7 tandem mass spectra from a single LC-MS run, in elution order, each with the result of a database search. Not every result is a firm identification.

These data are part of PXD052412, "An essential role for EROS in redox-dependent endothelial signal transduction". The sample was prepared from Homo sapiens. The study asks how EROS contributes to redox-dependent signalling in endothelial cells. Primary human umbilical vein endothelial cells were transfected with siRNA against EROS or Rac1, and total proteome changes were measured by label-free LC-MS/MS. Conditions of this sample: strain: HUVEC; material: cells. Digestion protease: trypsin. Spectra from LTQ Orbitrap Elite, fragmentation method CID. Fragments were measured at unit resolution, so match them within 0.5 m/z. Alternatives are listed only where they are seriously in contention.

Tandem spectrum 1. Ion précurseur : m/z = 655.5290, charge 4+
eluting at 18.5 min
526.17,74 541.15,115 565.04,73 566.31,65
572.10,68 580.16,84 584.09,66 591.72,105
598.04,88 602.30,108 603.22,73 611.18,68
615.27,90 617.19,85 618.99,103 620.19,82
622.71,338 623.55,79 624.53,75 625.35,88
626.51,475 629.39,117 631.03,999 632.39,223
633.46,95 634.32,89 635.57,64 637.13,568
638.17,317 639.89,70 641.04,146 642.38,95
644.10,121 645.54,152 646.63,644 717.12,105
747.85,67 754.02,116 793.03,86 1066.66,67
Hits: {"MNNSGYSDAGLGLGDETDEMPSTEK via the M+1 peak": "35%", "something unlisted": "65%"}
Peaks accounted for: 641.04 = b13 2+

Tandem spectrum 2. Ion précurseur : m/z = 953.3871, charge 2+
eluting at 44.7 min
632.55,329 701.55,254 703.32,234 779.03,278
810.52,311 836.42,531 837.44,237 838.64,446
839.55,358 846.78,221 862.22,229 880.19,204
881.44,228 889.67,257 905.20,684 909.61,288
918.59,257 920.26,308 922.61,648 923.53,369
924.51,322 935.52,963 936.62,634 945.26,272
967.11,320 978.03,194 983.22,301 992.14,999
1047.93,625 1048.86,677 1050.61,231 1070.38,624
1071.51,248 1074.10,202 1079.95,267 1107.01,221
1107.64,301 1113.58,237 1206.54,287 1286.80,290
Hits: {"EGTQASEGYFSQSQEEE": "30%", "something unlisted": "70%"}
Peaks accounted for: 703.32 = b7 | 836.42 = y7 | 837.44 = y7 M+1 | 983.22 = y8 | 1070.38 = b10 | 1071.51 = b10 M+1

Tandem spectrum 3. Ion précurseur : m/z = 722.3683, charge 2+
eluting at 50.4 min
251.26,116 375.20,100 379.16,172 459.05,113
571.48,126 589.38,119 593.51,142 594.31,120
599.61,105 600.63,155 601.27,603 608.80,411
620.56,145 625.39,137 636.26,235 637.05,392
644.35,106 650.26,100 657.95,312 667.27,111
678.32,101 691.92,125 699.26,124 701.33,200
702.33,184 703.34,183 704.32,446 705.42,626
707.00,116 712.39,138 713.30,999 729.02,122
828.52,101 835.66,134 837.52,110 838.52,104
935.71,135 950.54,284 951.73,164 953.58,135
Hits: {"HIKDN(+0.98)KNDFSPK": "45%", "HIKDNKN(+0.98)DFSPK": "25%", "something unlisted": "30%"}
Peaks accounted for for the first candidate: 251.26 = b2 | 379.16 = b3 | 593.51 = y5 | 601.27 = b10 2+ | 713.30 = precursor-H2O 2+ | 835.66 = y7 | 950.54 = y8 | 951.73 = y8 M+1

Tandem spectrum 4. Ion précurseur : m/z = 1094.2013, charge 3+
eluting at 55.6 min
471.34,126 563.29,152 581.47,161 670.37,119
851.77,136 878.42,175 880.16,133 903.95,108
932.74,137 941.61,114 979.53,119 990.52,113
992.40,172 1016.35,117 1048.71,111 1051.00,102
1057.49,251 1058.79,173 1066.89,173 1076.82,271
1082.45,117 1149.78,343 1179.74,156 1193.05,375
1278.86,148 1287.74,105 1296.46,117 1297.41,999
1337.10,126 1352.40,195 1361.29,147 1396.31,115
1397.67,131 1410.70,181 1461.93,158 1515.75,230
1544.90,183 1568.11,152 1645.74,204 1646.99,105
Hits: {"EKTEAEPTHVNEEKLEHETAVTVSEEVSK via the M+1 peak": "85%", "something unlisted": "15%"}
Monoisotopic mass: 3278.5790 Da
Bonds covered: 8 of 28
Species: Homo sapiens
Peaks accounted for: 471.34 = b4-NH3 | 670.37 = b6-H2O | 878.42 = y8 | 1016.35 = b27 3+ | 1048.71 = y10 | 1051.00 = y28 3+ | 1149.78 = y11 | 1193.05 = b21-H2O 2+ | 1278.86 = y12 | 1287.74 = y23-H2O 2+ | 1352.40 = y24-H2O 2+ | 1361.29 = y24 2+ | 1544.90 = y14

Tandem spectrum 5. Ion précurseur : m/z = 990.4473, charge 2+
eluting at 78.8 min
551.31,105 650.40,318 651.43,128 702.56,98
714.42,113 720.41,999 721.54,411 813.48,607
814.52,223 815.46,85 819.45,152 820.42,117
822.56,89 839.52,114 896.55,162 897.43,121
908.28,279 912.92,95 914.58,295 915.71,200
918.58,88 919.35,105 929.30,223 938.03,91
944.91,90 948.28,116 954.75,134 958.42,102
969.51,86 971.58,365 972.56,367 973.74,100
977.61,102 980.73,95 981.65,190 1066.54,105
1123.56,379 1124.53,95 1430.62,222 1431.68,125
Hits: {"ATFMVGSYGPRPEEYEF": "90%"}
Monoisotopic mass: 1978.8771 Da
Bonds covered: 5 of 16
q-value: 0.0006
Species: Homo sapiens
Peaks accounted for: 813.48 = y6 | 814.52 = y6 M+1 | 839.52 = b8-H2O | 914.58 = b9 | 915.71 = b9 M+1 | 969.51 = y7 | 981.65 = precursor-H2O 2+ | 1066.54 = y8 | 1123.56 = y9 | 1124.53 = y9 M+1 | 1430.62 = y12 | 1431.68 = y12 M+1

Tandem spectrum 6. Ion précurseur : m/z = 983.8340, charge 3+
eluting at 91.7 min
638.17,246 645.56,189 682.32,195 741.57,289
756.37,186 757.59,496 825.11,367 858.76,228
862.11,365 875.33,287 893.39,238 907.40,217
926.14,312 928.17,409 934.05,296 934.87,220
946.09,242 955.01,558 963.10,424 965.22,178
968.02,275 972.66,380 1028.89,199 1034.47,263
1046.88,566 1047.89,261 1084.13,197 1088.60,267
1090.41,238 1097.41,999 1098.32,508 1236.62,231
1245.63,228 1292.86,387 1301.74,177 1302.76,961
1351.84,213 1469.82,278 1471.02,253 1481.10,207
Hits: {"VMAVDALASSHPLSTPASEINTPAQISEL": "90%"}
Monoisotopic mass: 2948.4801 Da
Bonds covered: 6 of 28
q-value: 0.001
Species: Homo sapiens
Peaks accounted for: 757.59 = y7 | 825.11 = b17 2+ | 858.76 = y8 or b9 | 972.66 = y9 | 1046.88 = y20 2+ or b21 2+ | 1090.41 = y21 2+ | 1097.41 = b22 2+ | 1292.86 = b13 | 1301.74 = y12 | 1469.82 = y14 | 1471.02 = y14 M+1

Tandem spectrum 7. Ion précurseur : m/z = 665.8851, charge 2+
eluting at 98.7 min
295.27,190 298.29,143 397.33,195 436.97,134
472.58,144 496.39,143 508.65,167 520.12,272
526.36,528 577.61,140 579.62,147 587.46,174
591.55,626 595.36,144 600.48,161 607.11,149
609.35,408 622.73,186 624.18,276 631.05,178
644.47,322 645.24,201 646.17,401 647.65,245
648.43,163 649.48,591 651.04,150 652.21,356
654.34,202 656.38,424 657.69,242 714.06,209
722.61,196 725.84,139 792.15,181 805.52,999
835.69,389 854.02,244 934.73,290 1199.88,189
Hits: {"ALLVEPVINSYL": "99%"}
Monoisotopic mass: 1329.7544 Da
Bonds covered: 7 of 11
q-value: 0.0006
Species: Homo sapiens
Peaks accounted for: 295.27 = y2 | 298.29 = b3 | 397.33 = b4 | 496.39 = y4 | 526.36 = b5 | 609.35 = y5 | 722.61 = b7 | 805.52 = y7 | 835.69 = b8 | 934.73 = y8 | 1199.88 = b11